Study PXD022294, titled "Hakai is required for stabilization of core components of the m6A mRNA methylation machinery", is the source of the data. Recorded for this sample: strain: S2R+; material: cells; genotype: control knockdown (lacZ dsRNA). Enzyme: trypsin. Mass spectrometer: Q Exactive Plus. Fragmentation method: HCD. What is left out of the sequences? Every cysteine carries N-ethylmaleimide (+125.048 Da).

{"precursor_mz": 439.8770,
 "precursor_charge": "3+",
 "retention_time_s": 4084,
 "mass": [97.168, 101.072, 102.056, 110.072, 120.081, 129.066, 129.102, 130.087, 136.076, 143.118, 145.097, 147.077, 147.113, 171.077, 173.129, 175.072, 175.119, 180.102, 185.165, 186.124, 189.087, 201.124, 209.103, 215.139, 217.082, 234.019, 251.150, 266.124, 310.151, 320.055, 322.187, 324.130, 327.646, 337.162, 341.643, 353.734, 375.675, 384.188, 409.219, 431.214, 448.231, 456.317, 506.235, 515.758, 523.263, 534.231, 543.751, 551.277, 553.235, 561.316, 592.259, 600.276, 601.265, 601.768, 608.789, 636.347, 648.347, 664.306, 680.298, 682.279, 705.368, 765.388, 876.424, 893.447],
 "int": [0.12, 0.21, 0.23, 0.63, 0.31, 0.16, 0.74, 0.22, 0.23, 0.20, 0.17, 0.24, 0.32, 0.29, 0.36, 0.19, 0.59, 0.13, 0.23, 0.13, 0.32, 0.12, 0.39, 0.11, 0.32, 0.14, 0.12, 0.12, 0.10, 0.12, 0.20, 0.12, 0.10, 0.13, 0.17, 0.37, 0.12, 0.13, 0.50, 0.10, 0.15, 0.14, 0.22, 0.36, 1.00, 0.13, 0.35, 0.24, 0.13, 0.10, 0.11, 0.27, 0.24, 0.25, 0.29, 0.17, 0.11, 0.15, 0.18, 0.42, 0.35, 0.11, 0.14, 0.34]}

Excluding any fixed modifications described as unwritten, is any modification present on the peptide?
No.

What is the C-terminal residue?
Residue: arginine (R).

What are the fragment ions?
523.263 (y4), 110.072 (immonium H), 175.119 (y1), 409.219 (y3), 682.279 (b6), 209.103 (int AH), 515.758 (y8²⁺), 893.447 (y7), 189.087 (a2), 217.082 (b2), 120.081 (immonium F), 608.789 (y10²⁺), 600.276 (y10-NH3²⁺), 551.277 (y9²⁺), 102.056 (immonium E), 506.235 (y4-NH3), 101.072 (immonium Q), 322.187 (y2), 636.347 (y5), 341.643 (b6²⁺), 876.424 (y7-NH3), 553.235 (b5), 337.162 (int AHQ), 324.130 (int DAH), 266.124 (int HQ), 765.388 (y6)

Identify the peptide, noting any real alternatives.
TDAHQELNSFR, very high, 99%

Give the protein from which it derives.
Phospholipid-transporting ATPase (CG6263, Q9VK06), residues 920 to 930; the same sequence is also encoded elsewhere (other genes: 4).

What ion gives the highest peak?
m/z 523.263 is due to y4, that is, the last 4 residues (NSFR), charge 1+.